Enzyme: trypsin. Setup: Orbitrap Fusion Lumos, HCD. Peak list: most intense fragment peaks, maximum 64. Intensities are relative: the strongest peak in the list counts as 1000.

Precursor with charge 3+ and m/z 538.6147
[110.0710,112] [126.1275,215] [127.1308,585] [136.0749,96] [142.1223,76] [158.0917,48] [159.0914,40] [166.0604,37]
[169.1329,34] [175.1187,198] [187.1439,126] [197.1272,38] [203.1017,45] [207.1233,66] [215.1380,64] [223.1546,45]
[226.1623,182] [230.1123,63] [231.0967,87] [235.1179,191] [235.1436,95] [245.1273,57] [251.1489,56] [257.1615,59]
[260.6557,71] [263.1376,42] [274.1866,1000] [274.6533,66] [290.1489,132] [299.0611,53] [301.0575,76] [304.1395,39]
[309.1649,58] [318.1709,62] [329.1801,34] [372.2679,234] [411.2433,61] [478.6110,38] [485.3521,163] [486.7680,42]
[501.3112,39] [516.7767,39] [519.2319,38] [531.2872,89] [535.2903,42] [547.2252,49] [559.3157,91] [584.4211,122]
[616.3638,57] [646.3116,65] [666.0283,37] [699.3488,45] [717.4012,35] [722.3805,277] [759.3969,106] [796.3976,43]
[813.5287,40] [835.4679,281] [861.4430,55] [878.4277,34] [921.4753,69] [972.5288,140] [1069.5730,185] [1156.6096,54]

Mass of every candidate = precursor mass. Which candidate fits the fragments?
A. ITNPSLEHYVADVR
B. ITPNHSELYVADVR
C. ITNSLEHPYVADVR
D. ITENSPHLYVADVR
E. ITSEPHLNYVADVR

D

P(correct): 0.99
Peak assignments:
110.0710 → H immonium
136.0749 → Y immonium
158.0917 → y1-NH3
175.1187 → y1
187.1439 → a2
197.1272 → b2-H2O
203.1017 → int(TE-CO)
207.1233 → int(PH-CO)
215.1380 → b2
223.1546 → int(HL-CO)
231.0967 → int(TE)
235.1179 → int(PH)
235.1436 → int(YV-CO)
251.1489 → int(HL)
257.1615 → y2-NH3
263.1376 → int(YV)
274.1866 → y2
486.7680 → y8^2
535.2903 → y9^2
559.3157 → y5
722.3805 → y6
835.4679 → y7
972.5288 → y8
1069.5730 → y9
1156.6096 → y10